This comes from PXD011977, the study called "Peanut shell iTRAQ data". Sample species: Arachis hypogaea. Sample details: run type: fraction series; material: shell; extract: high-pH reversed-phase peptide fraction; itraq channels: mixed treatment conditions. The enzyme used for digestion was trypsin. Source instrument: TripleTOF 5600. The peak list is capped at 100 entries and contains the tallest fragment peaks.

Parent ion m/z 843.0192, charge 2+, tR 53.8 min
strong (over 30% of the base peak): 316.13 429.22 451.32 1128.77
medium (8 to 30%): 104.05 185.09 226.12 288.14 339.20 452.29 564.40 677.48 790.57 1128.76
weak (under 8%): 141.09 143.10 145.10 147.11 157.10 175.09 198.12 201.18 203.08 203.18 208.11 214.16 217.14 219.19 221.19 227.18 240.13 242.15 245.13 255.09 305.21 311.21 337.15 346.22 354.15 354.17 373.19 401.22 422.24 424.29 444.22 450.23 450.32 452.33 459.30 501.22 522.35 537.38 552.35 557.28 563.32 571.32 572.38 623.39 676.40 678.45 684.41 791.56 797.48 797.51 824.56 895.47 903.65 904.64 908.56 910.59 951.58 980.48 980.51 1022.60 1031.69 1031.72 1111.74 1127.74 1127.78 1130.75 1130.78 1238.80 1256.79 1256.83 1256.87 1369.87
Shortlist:
* [Acetyl]-AAMLQPQIILLK[iTRAQ8plex] (secure)
Modified residues: acetylation on the N-terminus and an iTRAQ 8-plex tag on K12 | Elemental formula: C71[13C]7H137N18[15N]O19S | Theoretical neutral mass: 1684.0264 Da | Precursor error: -1.5 ppm | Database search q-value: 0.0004 | Stretches of unproven order: A1-A2
Assigned peaks: 451.32 = y1+ | 564.40 = y2+ | 677.48 = y3+ | 790.57 = y4+ | 903.65 = y5+ | 1031.72 = y6+ | 1128.77 = y7+ | 1256.83 = y8+ | 185.09 = b2+ | 316.13 = b3+ | 429.22 = b4+ | 557.28 = b5+ | 895.47 = b8+ | 1111.74 = y7-NH3+ | 157.10 = a2+ | 288.14 = a3+ | 401.22 = a4+ | 175.09 = AM-CO internal | 198.12 = QP-CO internal | 203.08 = AM internal | 214.16 = LQ-CO internal | 217.14 = ML-CO internal | 226.12 = QP internal | 227.18 = II internal | 242.15 = LQ internal | 245.13 = ML internal | 339.20 = LQP internal | 373.19 = MLQ internal | 678.45 = PQIILL internal | 104.05 = imm. M